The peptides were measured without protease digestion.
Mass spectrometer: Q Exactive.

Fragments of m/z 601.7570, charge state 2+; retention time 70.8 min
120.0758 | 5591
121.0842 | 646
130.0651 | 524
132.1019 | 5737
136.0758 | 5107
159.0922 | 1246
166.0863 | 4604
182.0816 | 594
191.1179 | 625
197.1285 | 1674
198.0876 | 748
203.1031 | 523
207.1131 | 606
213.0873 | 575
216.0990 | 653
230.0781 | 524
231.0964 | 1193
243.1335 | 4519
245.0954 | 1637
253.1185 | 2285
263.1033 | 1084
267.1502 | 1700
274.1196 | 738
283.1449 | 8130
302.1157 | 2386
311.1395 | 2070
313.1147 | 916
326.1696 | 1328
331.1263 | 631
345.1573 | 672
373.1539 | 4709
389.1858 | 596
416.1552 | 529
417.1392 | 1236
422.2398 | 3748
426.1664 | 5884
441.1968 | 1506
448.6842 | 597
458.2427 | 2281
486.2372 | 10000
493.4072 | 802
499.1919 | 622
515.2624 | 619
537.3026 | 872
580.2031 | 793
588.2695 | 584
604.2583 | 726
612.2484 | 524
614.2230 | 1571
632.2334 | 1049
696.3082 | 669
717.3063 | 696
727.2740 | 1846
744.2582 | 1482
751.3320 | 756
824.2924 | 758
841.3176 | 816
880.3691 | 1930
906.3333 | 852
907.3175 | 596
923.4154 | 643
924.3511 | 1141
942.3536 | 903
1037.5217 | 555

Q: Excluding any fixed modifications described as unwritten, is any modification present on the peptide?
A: No modification to report.

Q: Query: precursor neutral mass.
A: That works out to 1201.499 Da: (m/z − 1.00728) × 2.

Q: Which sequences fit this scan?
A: FYDWDNTEL
Assignment confidence: very high, 99%
Next best: nothing close

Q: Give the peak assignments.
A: y1 (132.1019) | Imm-Y (136.0758) | Imm-W (159.0922) | y2-H2O (243.1335) | a2 (283.1449) | b2 (311.1395) | internal-DNT-H2O (313.1147) | internal-DNT (331.1263) | internal-WDN (416.1552) | internal-DWD (417.1392) | b3 (426.1664) | internal-YDWD (580.2031) | b4 (612.2484) | b5 (727.2740) | b6-NH3 (824.2924) | b6 (841.3176) | b7-H2O (924.3511)

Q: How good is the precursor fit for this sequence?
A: A theoretical m/z of 601.7537 puts the error at +5.5 ppm.

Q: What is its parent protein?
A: Coatomer subunit beta' (COPB2, P35606), residues 449 to 457.

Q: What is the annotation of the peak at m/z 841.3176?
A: m/z: 841.3176 | Ion: b6 | Description: the first 6 residues (FYDWDN), charge 1+

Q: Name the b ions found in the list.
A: b2, b3, b4, b5 and b6.